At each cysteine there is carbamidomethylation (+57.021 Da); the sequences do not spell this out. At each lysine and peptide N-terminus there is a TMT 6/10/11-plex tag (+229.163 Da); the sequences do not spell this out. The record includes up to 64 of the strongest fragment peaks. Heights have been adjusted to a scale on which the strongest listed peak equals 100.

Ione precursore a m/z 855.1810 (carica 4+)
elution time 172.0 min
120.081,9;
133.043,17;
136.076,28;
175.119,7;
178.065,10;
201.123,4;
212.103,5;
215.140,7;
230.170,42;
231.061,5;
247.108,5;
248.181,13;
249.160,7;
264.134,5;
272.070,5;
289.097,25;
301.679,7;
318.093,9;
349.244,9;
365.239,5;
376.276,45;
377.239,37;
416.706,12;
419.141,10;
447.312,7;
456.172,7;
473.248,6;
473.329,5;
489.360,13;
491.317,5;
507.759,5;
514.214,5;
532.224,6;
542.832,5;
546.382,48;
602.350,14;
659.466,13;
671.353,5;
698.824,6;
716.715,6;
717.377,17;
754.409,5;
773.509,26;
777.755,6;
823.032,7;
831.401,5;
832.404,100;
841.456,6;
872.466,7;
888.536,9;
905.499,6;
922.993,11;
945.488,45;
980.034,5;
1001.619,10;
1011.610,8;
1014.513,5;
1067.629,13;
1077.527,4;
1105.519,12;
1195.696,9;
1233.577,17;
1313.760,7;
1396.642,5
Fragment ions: 120.08 -> imm. F, 133.04 -> imm. C(cam), 136.08 -> imm. Y, 215.14 -> internal IT, 230.17 -> cleaved tag, 231.06 -> internal DD, 289.10 -> internal CQ, 318.09 -> internal SDD, 349.24 -> a1, 376.28 -> y1, 377.24 -> b1, 419.14 -> internal TSDD, 456.17 -> internal PQDD, 489.36 -> y2, 546.38 -> y3, 602.35 -> b3, 659.47 -> y4, 717.38 -> b4, 773.51 -> y5, 832.40 -> b5, 888.54 -> y6, 945.49 -> b6, 1001.62 -> y7, 1077.53 -> a7, 1105.52 -> b7, 1233.58 -> b8, 1313.76 -> y10-CH4SO, 1396.64 -> b9
Ranked matches:
- FPQDDLCQYITSDDLTQM(ox)LDNLGLK | secure
Chemical formula: C143[13C]8H239N33[15N]2O50S2
Theoretical neutral mass: 3416.6886 Da
Error: +1.9 ppm
Explained intensity: 71%
Bonds covered: 15 of 24
Protein: Histamine N-methyltransferase (HNMT, P50135)
Residues: 190-214
Species: Homo sapiens
Residues whose order the peaks leave open: P2-Q3, I10-M18

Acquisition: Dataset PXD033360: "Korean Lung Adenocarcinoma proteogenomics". Sample from Homo sapiens. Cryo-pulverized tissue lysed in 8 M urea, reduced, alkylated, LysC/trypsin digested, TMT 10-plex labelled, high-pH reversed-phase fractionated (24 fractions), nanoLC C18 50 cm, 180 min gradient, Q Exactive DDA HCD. Sample conditions: material: lung tissue; clinical group: never-smoker lung adenocarcinoma without EGFR or ALK alteration; extract: tryptic peptides, high-pH reversed-phase fraction, global proteome; fraction: 17. Protein digestion was performed with trypsin. Spectra were recorded on Q Exactive using HCD fragmentation.